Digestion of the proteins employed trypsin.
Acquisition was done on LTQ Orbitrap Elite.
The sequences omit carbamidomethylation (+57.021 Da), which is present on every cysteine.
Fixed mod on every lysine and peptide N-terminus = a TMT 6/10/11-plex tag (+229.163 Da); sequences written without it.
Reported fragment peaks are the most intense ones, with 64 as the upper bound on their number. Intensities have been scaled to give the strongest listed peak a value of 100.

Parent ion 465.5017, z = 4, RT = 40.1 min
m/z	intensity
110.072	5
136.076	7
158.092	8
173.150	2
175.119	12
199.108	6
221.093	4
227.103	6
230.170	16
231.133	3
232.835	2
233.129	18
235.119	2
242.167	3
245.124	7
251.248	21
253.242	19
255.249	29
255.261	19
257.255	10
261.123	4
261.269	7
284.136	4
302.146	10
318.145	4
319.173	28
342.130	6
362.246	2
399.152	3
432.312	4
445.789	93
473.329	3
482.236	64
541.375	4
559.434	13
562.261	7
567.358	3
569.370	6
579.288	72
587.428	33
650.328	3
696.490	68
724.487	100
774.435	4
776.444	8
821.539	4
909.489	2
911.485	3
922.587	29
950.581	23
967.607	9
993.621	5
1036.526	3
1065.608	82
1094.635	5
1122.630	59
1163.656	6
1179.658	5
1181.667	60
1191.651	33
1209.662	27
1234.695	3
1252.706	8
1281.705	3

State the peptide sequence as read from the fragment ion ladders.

The neutral mass of the precursor (m/z 465.5017, 4+) is 1857.978 Da.

Starting from water plus a proton (19.018), the y series reads from the C-terminus:
y1 175.119: +156.101 = R
y3 319.173: +144.054 = possibly G + S
y4 482.236: +163.063 = Y
y5 579.288: +97.052 = P
y6 650.328: +71.040 = A
Whole peptide (MH+) minus the last y ion: 1208.66 = a gap of unknown composition

Stepping through the b ions from the N-terminus, beginning from a proton (1.007):
b1 587.428: +586.421 = K(+229.16) with the terminal +229.16
b2 724.487: +137.059 = H
b3 821.539: +97.052 = P
b4 950.581: +129.042 = E
b5 1065.608: +115.027 = D
b6 1122.630: +57.022 = G
b7 1209.662: +87.032 = S

So far the sequence reads KHPEDGSAPY[144.054 Da]R, with masses in place of the unread parts.

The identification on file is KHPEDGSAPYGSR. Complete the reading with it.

144.054 = GS (calculated 144.053)
Peptide mass: 1857.974 Da (calculated).

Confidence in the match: high
Annotated peaks: 110.072 = H immonium | 136.076 = Y immonium | 158.092 = y1-NH3 | 175.119 = y1 | 199.108 = internal-PE-CO | 221.093 = internal-YG | 227.103 = internal-PE | 230.170 = cleaved tag | 233.129 = internal-PY-CO | 235.119 = internal-HP | 242.167 = b2³⁺ | 245.124 = y2-NH3 | 261.123 = internal-PY | 302.146 = y3-NH3 | 318.145 = internal-PYG | 319.173 = y3 | 342.130 = internal-PED | 399.152 = internal-PEDG | 482.236 = y4 | 559.434 = a1 | 562.261 = y5-NH3 | 579.288 = y5 | 587.428 = b1 | 650.328 = y6 | 696.490 = a2 | 724.487 = b2 | 821.539 = b3 | 922.587 = a4 | 950.581 = b4 | 1065.608 = b5 | 1094.635 = a6 | 1122.630 = b6 | 1181.667 = a7 | 1191.651 = b7-H2O | 1209.662 = b7